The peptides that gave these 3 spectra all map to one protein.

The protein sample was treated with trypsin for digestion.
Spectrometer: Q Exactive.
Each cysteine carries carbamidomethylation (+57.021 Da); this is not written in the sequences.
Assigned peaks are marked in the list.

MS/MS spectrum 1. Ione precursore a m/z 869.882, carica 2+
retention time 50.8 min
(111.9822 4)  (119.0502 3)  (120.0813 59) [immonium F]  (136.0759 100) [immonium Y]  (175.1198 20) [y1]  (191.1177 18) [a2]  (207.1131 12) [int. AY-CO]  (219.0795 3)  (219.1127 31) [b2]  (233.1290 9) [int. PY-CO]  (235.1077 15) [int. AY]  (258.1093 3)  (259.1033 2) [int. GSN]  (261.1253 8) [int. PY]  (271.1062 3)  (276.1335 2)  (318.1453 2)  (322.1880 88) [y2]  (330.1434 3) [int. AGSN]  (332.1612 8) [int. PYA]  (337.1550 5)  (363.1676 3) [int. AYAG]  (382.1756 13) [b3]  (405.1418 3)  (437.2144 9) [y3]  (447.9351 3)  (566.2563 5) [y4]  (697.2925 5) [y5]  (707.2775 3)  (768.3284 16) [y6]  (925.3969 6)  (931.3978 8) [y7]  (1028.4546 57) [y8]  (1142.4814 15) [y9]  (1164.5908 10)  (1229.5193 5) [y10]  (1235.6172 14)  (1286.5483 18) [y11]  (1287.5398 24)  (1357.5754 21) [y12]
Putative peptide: FAYAGSNPYAMEDFR
Confidence: high, 99%
Next best: none close

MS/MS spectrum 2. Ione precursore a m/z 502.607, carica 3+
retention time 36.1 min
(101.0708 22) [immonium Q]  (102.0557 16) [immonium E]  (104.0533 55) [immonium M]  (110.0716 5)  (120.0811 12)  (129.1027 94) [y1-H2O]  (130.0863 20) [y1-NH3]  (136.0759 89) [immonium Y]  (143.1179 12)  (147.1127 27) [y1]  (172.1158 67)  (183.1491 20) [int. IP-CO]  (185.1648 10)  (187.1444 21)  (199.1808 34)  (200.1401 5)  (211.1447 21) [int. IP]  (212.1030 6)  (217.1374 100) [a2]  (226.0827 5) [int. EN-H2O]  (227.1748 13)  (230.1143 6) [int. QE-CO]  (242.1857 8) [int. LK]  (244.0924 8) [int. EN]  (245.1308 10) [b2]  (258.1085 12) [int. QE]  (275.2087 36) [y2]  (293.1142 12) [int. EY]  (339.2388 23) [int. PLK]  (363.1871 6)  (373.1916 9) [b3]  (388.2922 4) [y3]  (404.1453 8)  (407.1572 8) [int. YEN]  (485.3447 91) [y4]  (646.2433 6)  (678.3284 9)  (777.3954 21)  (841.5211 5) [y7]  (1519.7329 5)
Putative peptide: MIQEYENIPLKK
Confidence: high, 99%
Next best: none close

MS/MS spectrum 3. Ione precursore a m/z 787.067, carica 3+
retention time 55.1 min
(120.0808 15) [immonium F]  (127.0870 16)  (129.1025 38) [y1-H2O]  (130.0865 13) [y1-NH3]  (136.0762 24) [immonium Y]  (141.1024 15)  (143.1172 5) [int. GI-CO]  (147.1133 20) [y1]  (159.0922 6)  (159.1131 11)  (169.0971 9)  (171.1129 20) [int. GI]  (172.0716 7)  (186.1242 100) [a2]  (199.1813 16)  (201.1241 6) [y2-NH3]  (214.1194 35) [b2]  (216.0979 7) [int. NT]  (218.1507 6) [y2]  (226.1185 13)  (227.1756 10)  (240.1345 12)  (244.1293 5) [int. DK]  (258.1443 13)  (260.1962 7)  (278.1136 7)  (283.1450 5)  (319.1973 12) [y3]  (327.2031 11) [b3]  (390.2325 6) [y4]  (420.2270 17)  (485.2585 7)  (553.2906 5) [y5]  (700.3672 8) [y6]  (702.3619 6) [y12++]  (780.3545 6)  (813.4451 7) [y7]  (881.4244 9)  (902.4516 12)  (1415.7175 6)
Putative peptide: NVLENTGIDKDTM(+15.99)VIFYATAK
Confidence: high, 99%
Next best: none close

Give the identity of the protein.
Rhodanese domain-containing protein (TPE_1769, S6A0L5, Treponema pedis).

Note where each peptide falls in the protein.
MIQEYENIPLKK (221-232), NVLENTGIDKDTMVIFYATAK (247-267), FAYAGSNPYAMEDFR (374-388).

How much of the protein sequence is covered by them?
Residues covered: 48; residues in the protein: 479; coverage: 10%.